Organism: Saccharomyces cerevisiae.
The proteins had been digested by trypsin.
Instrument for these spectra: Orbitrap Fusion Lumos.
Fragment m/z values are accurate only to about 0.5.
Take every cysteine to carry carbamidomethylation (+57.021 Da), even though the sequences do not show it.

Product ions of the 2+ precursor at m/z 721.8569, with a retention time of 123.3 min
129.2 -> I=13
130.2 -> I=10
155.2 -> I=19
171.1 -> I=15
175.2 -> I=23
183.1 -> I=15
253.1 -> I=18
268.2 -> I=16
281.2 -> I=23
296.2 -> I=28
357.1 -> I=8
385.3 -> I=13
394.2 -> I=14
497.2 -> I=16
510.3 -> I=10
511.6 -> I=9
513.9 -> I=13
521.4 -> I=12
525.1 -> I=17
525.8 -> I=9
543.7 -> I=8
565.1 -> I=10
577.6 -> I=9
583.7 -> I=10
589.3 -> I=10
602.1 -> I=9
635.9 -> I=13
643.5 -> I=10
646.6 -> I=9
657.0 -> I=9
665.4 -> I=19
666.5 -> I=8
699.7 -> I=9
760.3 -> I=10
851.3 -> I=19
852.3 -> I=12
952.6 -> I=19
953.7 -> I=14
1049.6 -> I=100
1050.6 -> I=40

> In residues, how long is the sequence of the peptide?
Residue count: 12.

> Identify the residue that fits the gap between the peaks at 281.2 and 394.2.
Observed 113.0, residue mass 113.1, matched to leucine or isoleucine (L/I).

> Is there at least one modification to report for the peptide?
Reportable modification: yes; phosphorylation on S1.

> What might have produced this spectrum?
{"S(ph)LLPTGEYIVDR": "99%"}

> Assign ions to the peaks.
y1 175.2 | b2-H3PO4 183.1 | a2 253.1 | b2 281.2 | b3-H3PO4 296.2 | b3 394.2 | y5 665.4 | y5 M+1 666.5 | b7-H2O 760.3 | y8 952.6 | y8 M+1 953.7 | y9 1049.6 | y9 M+1 1050.6

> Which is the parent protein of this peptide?
Oligomycin resistance ATP-dependent permease YOR1 (YOR1, P53049), residues 49 to 60.

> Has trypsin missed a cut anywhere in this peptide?
None.

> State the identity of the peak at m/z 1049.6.
Peak m/z 1049.6 -> y9: the last 9 residues (PTGEYIVDR), charge 1+.